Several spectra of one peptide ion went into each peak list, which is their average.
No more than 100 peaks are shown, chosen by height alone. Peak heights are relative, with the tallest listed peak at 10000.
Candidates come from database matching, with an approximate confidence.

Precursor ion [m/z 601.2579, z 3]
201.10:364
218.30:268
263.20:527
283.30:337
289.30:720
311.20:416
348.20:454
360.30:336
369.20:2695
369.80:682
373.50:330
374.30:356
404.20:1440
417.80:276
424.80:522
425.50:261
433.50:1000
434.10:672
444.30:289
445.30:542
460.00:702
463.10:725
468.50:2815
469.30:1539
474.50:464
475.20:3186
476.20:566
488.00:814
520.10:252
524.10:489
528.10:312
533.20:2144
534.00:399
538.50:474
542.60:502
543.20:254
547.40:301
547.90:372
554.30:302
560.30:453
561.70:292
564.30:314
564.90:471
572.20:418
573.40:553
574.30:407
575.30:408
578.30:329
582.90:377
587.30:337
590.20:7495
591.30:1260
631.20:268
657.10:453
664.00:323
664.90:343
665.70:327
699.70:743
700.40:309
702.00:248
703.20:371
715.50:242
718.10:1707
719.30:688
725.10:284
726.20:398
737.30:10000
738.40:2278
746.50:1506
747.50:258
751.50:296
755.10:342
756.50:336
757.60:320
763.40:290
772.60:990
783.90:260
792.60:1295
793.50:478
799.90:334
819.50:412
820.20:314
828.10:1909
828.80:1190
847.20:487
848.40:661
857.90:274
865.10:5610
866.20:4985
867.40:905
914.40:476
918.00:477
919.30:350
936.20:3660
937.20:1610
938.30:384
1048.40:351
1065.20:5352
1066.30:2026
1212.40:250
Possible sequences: {"YFYEDFAEFDADAAK": 0.99}
Molecular formula: C85H108N16O28 | Intensity explained: 59% | Bonds covered: 10 of 14 | Residues whose order the peaks leave open: Y1-F2, Y3-D5, D12-A13
Ion assignments: 369.20 [y(7)++], 404.20 [y(4)+], 433.50 [y(8)++], 468.50 [b(7)++], 475.20 [y(5)+], 476.20 [y(5)+ 13C], 533.20 [b(8)++], 542.60 [y(10)++], 590.20 [y(6)+], 591.30 [y(6)+ 13C], 718.10 [b(5)+], 737.30 [y(7)+], 738.40 [y(7)+ 13C], 746.50 [y(13)++], 792.60 [b(13)++], 828.10 [b(14)++], 847.20 [b(6)-H2O+], 865.10 [b(6)+], 936.20 [b(7)+], 1065.20 [b(8)+], 1066.30 [b(8)+ 13C], 1212.40 [b(9)+]

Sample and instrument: Organism(s): Escherichia coli. Fragmentation | CID. Fragments were measured at unit resolution, so match them within 0.5 m/z.